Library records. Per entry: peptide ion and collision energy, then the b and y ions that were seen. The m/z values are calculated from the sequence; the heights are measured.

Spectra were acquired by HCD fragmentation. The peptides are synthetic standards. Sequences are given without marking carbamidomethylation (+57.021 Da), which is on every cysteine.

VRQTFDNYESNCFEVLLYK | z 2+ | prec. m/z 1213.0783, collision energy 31
147.113 ... 300 <y(1)>
256.177 ... 79 <b(2)>
310.176 ... 984 <y(2)>
384.235 ... 40 <b(3)>
423.260 ... 519 <y(3)>
485.283 ... 34 <b(4)>
536.344 ... 490 <y(4)>
632.352 ... 104 <b(5)>
635.413 ... 190 <y(5)>
677.805 ... 95 <b(11)²⁺>
747.378 ... 664 <b(6)>
757.820 ... 313 <b(12)²⁺>
764.455 ... 61 <y(6)>
831.354 ... 172 <b(13)²⁺>
861.421 ... 99 <b(7)>
895.876 ... 1000 <b(14)²⁺>
911.524 ... 59 <y(7)>
945.410 ... 404 <b(15)²⁺>
1001.952 ... 183 <b(16)²⁺>
1024.485 ... 169 <b(8)>
1058.494 ... 115 <b(17)²⁺>
1140.026 ... 53 <b(18)²⁺>
1153.527 ... 445 <b(9)>
1185.597 ... 53 <y(9)>
1240.559 ... 132 <b(10)>
1272.629 ... 83 <y(10)>
1354.602 ... 191 <b(11)>
1514.633 ... 105 <b(12)>
1661.701 ... 70 <b(13)>
1678.778 ... 108 <y(13)>
1790.744 ... 210 <b(14)>
1793.805 ... 44 <y(14)>
1889.812 ... 146 <b(15)>

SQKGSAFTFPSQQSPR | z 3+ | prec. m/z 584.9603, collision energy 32
175.119 ... 32 <y(1)>
216.098 ... 57 <b(2)>
272.172 ... 40 <y(2)>
308.164 ... 12 <y(5)²⁺>
344.193 ... 31 <b(3)>
351.680 ... 7 <y(6)²⁺>
359.204 ... 78 <y(3)>
400.206 ... 471 <y(7)²⁺>
401.214 ... 44 <b(4)>
404.203 ... 23 <b(8)²⁺>
473.741 ... 60 <y(8)²⁺>
477.738 ... 7 <b(9)²⁺>
487.262 ... 94 <y(4)>
559.283 ... 56 <b(6)>
615.321 ... 131 <y(5)>
702.353 ... 292 <y(6)>
706.352 ... 81 <b(7)>
769.392 ... 17 <y(14)²⁺>
799.406 ... 1000 <y(7)>
807.400 ... 122 <b(8)>
946.474 ... 68 <y(8)>
954.468 ... 58 <b(9)>
1047.522 ... 24 <y(9)>

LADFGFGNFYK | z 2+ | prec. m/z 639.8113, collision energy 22
147.113 ... 138 <y(1)>
185.128 ... 1000 <b(2)>
300.155 ... 912 <b(3)>
310.176 ... 168 <y(2)>
388.192 ... 3 <y(6)²⁺>
416.703 ... 3 <y(7)²⁺>
447.224 ... 205 <b(4)>
457.245 ... 75 <y(3)>
490.237 ... 60 <y(8)²⁺>
504.245 ... 158 <b(5)>
547.751 ... 145 <y(9)²⁺>
571.287 ... 55 <y(4)>
583.269 ... 74 <y(10)²⁺>
628.309 ... 476 <y(5)>
651.314 ... 125 <b(6)>
708.335 ... 18 <b(7)>
775.377 ... 294 <y(6)>
822.378 ... 19 <b(8)>
832.399 ... 937 <y(7)>
969.446 ... 38 <b(9)>
979.467 ... 396 <y(8)>
1094.494 ... 921 <y(9)>
1132.510 ... 30 <b(10)>
1165.531 ... 220 <y(10)>

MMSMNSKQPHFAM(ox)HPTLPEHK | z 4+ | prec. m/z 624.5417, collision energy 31
147.113 ... 321 <y(1)>
263.088 ... 439 <b(2)>
284.172 ... 455 <y(2)>
350.120 ... 228 <b(3)>
411.229 ... 671 <y(7)²⁺>
479.759 ... 79 <y(8)²⁺>
510.267 ... 474 <y(4)>
553.277 ... 69 <y(9)²⁺>
623.351 ... 155 <y(5)>
634.321 ... 81 <y(16)³⁺>
662.329 ... 172 <y(11)²⁺>
672.335 ... 293 <y(17)³⁺>
716.016 ... 135 <y(18)³⁺>
730.859 ... 164 <y(12)²⁺>
745.026 ... 1000 <y(19)³⁺>
769.325 ... 104 <b(13)²⁺>
779.385 ... 447 <y(13)²⁺>
788.706 ... 187 <y(20)³⁺>
821.452 ... 451 <y(7)>
837.854 ... 156 <b(14)²⁺>
843.414 ... 141 <y(14)²⁺>
1007.999 ... 66 <y(17)²⁺>

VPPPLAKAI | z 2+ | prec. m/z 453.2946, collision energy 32
132.102 ... 50 <y(1)>
197.128 ... 235 <b(2)>
203.139 ... 60 <y(2)>
294.181 ... 17 <b(3)>
306.708 ... 112 <y(6)²⁺>
331.234 ... 55 <y(3)>
355.234 ... 424 <y(7)²⁺>
402.271 ... 50 <y(4)>
403.760 ... 431 <y(8)²⁺>
515.355 ... 24 <y(5)>
575.355 ... 4 <b(6)>
612.408 ... 268 <y(6)>
703.450 ... 4 <b(7)>
709.461 ... 1000 <y(7)>
806.513 ... 45 <y(8)>

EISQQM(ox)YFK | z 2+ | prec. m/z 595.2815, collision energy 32
147.113 ... 406 <y(1)>
243.134 ... 183 <b(2)>
294.181 ... 268 <y(2)>
430.702 ... 34 <y(6)²⁺>
457.245 ... 251 <y(3)>
474.218 ... 98 <y(7)²⁺>
586.283 ... 22 <b(5)>
604.280 ... 251 <y(4)>
732.339 ... 458 <y(5)>
860.397 ... 157 <y(6)>
947.429 ... 1000 <y(7)>

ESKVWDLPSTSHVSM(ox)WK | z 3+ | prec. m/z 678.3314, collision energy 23
147.113 ... 79 <y(1)>
333.192 ... 45 <y(2)>
345.177 ... 80 <b(3)>
402.197 ... 88 <y(6)²⁺>
444.245 ... 423 <b(4)>
445.713 ... 72 <y(7)²⁺>
567.260 ... 189 <y(4)>
588.279 ... 625 <y(10)²⁺>
630.325 ... 58 <b(5)>
644.821 ... 825 <y(11)²⁺>
666.328 ... 422 <y(5)>
684.333 ... 93 <b(12)²⁺>
702.335 ... 422 <y(12)²⁺>
745.352 ... 234 <b(6)>
795.375 ... 1000 <y(13)²⁺>
803.387 ... 81 <y(6)>
844.909 ... 500 <y(14)²⁺>
858.436 ... 64 <b(7)>
1175.551 ... 81 <y(10)>

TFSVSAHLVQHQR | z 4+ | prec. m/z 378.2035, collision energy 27
175.119 ... 48 <y(1)>
220.622 ... 21 <y(3)²⁺>
249.123 ... 66 <b(2)>
303.178 ... 82 <y(2)>
306.507 ... 47 <y(7)³⁺>
330.186 ... 21 <y(8)³⁺>
334.185 ... 20 <y(5)²⁺>
336.155 ... 8 <b(3)>
359.197 ... 113 <y(9)³⁺>
390.727 ... 53 <y(6)²⁺>
392.220 ... 51 <y(10)³⁺>
421.230 ... 41 <y(11)³⁺>
440.236 ... 130 <y(3)>
459.257 ... 431 <y(7)²⁺>
470.253 ... 15 <y(12)³⁺>
494.775 ... 108 <y(8)²⁺>
538.291 ... 1000 <y(9)²⁺>
568.295 ... 198 <y(4)>
587.826 ... 181 <y(10)²⁺>
631.342 ... 183 <y(11)²⁺>
667.363 ... 304 <y(5)>
780.448 ... 241 <y(6)>
917.506 ... 28 <y(7)>
988.544 ... 5 <y(8)>

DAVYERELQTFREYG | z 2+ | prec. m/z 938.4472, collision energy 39
187.071 ... 804 <b(2)>
239.103 ... 191 <y(2)>
286.140 ... 599 <b(3)>
449.203 ... 95 <b(4)>
524.246 ... 135 <y(4)>
578.246 ... 39 <b(5)>
603.293 ... 26 <b(10)²⁺>
649.828 ... 385 <y(10)²⁺>
671.315 ... 169 <y(5)>
714.349 ... 49 <y(11)²⁺>
734.347 ... 111 <b(6)>
754.878 ... 211 <b(12)²⁺>
772.362 ... 233 <y(6)>
795.881 ... 91 <y(12)²⁺>
819.400 ... 136 <b(13)²⁺>
845.415 ... 62 <y(13)²⁺>
863.389 ... 156 <b(7)>
880.934 ... 1000 <y(14)²⁺>
900.421 ... 227 <y(7)>
976.473 ... 122 <b(8)>
1013.505 ... 316 <y(8)>
1104.532 ... 207 <b(9)>
1142.548 ... 278 <y(9)>
1205.580 ... 93 <b(10)>